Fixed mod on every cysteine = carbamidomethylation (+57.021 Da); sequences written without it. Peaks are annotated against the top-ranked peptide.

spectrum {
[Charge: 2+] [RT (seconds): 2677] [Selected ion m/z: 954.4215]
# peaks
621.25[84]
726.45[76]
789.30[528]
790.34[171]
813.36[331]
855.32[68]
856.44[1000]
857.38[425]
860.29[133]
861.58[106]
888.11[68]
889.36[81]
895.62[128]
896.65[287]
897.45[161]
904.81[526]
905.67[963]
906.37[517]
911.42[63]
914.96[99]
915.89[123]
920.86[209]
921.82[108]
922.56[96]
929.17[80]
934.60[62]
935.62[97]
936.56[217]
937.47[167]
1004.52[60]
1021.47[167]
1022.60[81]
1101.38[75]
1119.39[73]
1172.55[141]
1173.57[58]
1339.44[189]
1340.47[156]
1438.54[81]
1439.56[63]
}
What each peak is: 621.25 (y5), 789.30 (y7), 860.29 (y8), 1172.55 (y11), 1339.44 (y12), 1438.54 (y13), 1119.39 (b11), 929.17 (y9-H2O), 813.36 (y16-H3PO4++), 1021.47 (b11-H3PO4), 1101.38 (b11-H2O), 905.67 (parent-H3PO4++), 790.34 (y7 13C), 1022.60 (b11-H3PO4 13C), 1173.57 (y11 13C)
Putative peptide: NAGQVVS(ph)PQSAPACAENK (prob. 98%)
Error: +2.1 ppm; Bond coverage: 6 of 17; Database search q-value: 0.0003; Source protein: Sodium-driven chloride bicarbonate exchanger (Slc4a10, Q5DTL9); Order taken from the database: N1-V5, P8-S10, P12-A13, C14-K18

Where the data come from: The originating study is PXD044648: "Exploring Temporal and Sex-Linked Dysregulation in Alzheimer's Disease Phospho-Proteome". Species of origin: Mus musculus. Global hippocampal phosphoproteome profiling of the 5XFAD familial Alzheimer's disease mouse model versus wild-type mice across three ages (three, six and nine months) with equal numbers of males and females. These runs belong to the nine-month time point. Experimental condition: material: hippocampus; time: 9 months of age; extract: TiO2-enriched phosphopeptides. Digest: trypsin. Fragment spectra were generated by CID and measured on LTQ Orbitrap Elite. Fragment masses are of low resolution, good to about 0.5 m/z.